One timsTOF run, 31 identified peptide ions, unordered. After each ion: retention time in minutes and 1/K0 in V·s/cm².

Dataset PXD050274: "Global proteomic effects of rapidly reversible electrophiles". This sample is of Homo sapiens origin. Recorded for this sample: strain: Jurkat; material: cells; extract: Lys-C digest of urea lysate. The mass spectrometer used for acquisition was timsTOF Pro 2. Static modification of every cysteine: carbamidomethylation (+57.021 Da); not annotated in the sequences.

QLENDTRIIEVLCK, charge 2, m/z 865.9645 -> 1/K0 1.159, RT 33.7 min
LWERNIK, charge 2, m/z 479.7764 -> 1/K0 0.850, RT 19.9 min
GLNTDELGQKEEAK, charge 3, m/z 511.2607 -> 1/K0 0.822, RT 20.0 min
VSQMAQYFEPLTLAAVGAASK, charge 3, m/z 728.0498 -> 1/K0 1.007, RT 47.1 min
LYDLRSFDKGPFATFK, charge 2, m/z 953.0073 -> 1/K0 1.158, RT 38.1 min
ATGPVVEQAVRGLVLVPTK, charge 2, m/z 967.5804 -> 1/K0 1.223, RT 38.2 min
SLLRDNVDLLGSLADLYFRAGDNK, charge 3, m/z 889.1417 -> 1/K0 1.111, RT 49.4 min
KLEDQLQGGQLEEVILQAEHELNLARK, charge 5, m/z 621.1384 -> 1/K0 0.874, RT 46.7 min
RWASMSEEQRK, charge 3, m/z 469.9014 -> 1/K0 0.773, RT 15.8 min
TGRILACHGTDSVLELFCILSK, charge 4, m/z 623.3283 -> 1/K0 0.872, RT 46.5 min
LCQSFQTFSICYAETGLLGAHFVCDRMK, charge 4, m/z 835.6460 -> 1/K0 1.029, RT 44.1 min
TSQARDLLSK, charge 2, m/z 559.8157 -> 1/K0 0.874, RT 18.9 min
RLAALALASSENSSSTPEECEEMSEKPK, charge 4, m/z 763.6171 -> 1/K0 1.015, RT 27.5 min
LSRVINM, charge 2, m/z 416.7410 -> 1/K0 0.767, RT 26.2 min
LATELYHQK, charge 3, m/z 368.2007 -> 1/K0 0.714, RT 19.8 min
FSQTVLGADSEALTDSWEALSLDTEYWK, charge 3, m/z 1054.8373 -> 1/K0 1.182, RT 54.4 min
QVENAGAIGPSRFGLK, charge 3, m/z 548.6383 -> 1/K0 0.881, RT 28.3 min
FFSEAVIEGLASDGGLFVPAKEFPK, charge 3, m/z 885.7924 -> 1/K0 1.079, RT 49.2 min
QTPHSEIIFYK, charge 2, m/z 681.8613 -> 1/K0 0.997, RT 26.9 min
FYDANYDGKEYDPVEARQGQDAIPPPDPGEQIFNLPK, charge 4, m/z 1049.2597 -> 1/K0 0.938, RT 38.4 min
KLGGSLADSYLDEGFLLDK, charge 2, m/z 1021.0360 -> 1/K0 1.200, RT 40.8 min
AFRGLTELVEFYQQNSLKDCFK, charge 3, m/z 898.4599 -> 1/K0 1.075, RT 44.3 min
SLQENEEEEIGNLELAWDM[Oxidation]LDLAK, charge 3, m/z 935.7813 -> 1/K0 1.116, RT 51.9 min
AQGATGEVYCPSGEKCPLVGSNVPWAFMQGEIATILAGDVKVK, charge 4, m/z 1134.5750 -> 1/K0 1.152, RT 53.2 min
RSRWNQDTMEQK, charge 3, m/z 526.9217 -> 1/K0 0.783, RT 15.6 min
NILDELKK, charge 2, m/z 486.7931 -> 1/K0 0.822, RT 29.4 min
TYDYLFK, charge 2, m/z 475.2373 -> 1/K0 0.785, RT 31.8 min
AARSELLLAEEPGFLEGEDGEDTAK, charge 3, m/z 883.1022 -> 1/K0 0.979, RT 37.4 min
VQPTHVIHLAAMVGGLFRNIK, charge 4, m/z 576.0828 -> 1/K0 0.884, RT 41.4 min
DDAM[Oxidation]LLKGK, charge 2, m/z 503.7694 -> 1/K0 0.842, RT 19.0 min
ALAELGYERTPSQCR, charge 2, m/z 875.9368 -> 1/K0 1.127, RT 27.4 min